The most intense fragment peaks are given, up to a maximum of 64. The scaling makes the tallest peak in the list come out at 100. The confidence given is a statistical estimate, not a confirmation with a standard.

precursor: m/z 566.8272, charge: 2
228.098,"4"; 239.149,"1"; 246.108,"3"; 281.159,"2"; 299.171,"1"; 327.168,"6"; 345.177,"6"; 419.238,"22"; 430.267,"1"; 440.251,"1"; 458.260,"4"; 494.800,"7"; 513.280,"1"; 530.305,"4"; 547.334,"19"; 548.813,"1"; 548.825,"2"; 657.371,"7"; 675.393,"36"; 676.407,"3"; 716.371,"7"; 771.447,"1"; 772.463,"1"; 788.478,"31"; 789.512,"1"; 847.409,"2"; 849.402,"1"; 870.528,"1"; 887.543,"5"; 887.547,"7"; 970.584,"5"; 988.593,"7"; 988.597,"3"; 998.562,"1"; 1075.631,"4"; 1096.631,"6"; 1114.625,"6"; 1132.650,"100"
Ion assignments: {"b3-H2O": 228.098, "b3": 246.108, "b4-H2O": 327.168, "b4": 345.177, "y3": 419.238, "a5": 430.267, "b5-H2O": 440.251, "b5": 458.260, "y8++": 494.800, "y4-NH3": 530.305, "y4": 547.334, "y5": 675.393, "y6-NH3": 771.447, "y6": 788.478, "y7": 887.547, "y8-H2O": 970.584, "y8": 988.593, "y9": 1075.631, "precursor": 1132.650}
Proposed sequence: GSTVLQKPFR
Confidence: 99%
Lower-ranked matches: none found
Chemical formula: C51H85N15O14
Calculated mass: 1131.6400 Da
Intensity explained: 83%
Backbone bonds with an ion: 7 of 9
Species: Caulobacter vibrioides
Measured neutral mass: 1131.640 Da
Order taken from the database: P8-R10

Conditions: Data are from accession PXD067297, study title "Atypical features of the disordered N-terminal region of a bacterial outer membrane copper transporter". Sample origin: Caulobacter vibrioides NA1000. Conditions of this sample: strain: NA1000; medium: PYE. Digestion enzyme: trypsin. Run on timsTOF Pro.